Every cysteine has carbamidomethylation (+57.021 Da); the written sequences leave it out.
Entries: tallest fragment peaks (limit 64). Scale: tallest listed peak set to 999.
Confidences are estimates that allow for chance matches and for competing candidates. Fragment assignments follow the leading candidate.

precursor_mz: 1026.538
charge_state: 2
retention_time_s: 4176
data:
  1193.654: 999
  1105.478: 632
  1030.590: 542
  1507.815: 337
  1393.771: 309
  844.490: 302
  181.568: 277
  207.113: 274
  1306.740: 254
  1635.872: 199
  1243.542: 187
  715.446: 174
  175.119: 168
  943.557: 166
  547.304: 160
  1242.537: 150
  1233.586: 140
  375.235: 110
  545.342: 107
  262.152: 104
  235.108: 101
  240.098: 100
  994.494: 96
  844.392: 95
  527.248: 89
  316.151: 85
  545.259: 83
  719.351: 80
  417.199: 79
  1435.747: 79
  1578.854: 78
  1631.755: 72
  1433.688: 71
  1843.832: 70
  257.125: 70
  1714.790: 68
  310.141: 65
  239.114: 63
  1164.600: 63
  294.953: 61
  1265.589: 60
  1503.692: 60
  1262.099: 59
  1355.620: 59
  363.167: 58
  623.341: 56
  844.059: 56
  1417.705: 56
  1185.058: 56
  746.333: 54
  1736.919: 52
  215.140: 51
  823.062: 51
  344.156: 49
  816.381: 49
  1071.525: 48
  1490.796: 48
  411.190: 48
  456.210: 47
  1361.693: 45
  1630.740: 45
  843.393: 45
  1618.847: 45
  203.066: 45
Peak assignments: 175.12 = y1 +R | 262.15 = y2 +S | 375.24 = y3 +I | 545.34 = y4 +K[+42.0106] | 715.45 = y5 +K[+42.0106] | 844.49 = y6 +E | 943.56 = y7 +V | 1030.59 = y8 +S | 1193.65 = y9 +Y | 1306.74 = y10 +I | 1393.77 = y11 +S | 1507.82 = y12 +N | 1578.85 = y13 +A | 1635.87 = y14 +G | 1736.92 = y15 +T | 203.07 = b2 +SD | 316.15 = b3 +L | 417.20 = b4 +T | 545.26 = b6 +GA | 746.33 = b8 +NS | 1490.80 = y12-NH3 | 1618.85 = y14-NH3 | 456.21 = b5-H2O | 527.25 = b6-H2O | 215.14 = LT internal | 344.16 = TGAN internal
Best candidate: SDLTGANSIYSVEK[+42.0106]K[+42.0106]ISR
Confidence: probable
Alternatives: none close
PTMs: acetylation on K14 and acetylation on K15; Calculated monoisotopic mass: 2051.0535 Da; Matched intensity: 54%; Cleavages seen: 16 of 17; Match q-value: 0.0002; Source protein: Ubiquitin carboxyl-terminal hydrolase 6 (UBP6, P43593); Taxon: Saccharomyces cerevisiae; Order taken from the database: S1-D2

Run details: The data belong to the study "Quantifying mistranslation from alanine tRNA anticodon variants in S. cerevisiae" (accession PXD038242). Source species: Saccharomyces cerevisiae. The sample: material: cells; medium: medium lacking leucine and uracil. Peptides were produced with trypsin as the protease. These are HCD spectra acquired on Orbitrap Eclipse.